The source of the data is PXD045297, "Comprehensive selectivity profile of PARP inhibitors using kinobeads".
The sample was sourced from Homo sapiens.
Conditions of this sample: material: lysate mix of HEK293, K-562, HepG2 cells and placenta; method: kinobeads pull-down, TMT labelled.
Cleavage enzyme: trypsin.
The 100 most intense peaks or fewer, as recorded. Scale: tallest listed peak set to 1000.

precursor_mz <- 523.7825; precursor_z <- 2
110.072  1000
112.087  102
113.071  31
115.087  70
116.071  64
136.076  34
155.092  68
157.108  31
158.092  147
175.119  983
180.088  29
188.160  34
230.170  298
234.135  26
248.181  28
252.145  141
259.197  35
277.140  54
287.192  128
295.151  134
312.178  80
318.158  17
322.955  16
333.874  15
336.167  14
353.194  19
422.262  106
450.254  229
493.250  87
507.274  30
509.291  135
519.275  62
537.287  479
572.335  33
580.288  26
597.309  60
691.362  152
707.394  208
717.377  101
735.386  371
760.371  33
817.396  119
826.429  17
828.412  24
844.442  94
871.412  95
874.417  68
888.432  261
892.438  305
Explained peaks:
y1 175.119
y2 312.178
y5 597.309
y6 760.371
b1 287.192
b2 450.254
b3 537.287
b5 735.386
y1-H2O 157.108
y1-NH3 158.092
y2-NH3 295.151
y4-NH3 493.250
y5-NH3 580.288
b3-H2O 519.275
b5-H2O 717.377
a1 259.197
a2 422.262
a3 509.291
a5 707.394
PTH-H2O internal 318.158
PTH internal 336.167
immonium H 110.072
immonium R-NH3 112.087
immonium Y 136.076
tag ion 230.170
Peptide matches:
- [+229.1629]-GYSPTHR (0.95)
Chemical formula: C43[13C]4H72N13[15N]O13; Error: -0.3 ppm; Matched intensity: 73%; Protein match: Filaggrin (FLG, P20930); Protein positions: 163-169; Species: Homo sapiens; Neutral mass: 1045.550 Da